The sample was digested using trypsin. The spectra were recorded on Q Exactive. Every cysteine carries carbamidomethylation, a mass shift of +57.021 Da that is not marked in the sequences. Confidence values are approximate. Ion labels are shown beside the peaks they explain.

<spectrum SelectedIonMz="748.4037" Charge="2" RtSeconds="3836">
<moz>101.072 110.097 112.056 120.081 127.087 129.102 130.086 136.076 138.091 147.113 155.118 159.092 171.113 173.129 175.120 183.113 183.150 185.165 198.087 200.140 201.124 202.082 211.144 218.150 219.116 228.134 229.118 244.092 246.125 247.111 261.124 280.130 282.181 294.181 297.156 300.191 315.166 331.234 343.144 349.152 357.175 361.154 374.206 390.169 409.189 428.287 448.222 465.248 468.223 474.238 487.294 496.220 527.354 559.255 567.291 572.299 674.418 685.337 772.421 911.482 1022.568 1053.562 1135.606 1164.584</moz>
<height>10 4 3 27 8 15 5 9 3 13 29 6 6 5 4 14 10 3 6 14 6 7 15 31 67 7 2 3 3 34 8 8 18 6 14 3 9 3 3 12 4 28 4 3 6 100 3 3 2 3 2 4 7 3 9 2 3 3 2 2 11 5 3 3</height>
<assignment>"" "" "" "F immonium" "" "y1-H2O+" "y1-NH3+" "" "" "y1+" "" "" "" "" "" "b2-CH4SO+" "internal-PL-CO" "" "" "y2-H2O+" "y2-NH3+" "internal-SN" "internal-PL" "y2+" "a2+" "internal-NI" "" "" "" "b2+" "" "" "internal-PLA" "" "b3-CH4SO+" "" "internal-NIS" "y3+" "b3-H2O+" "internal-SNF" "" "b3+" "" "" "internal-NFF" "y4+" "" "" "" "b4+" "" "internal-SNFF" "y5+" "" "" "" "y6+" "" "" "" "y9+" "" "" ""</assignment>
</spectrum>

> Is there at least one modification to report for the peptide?
Yes. Modification(s): oxidation on M1.

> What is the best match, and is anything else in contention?
M[Oxidation]VNISNFFVPLAK, very high

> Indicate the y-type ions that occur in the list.
y1, y2, y3, y4, y5, y6 and y9.

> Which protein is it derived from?
Uncharacterized protein (TPE_0042, S5ZR86, Treponema pedis), residues 1 to 13.

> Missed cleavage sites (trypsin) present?
There are none.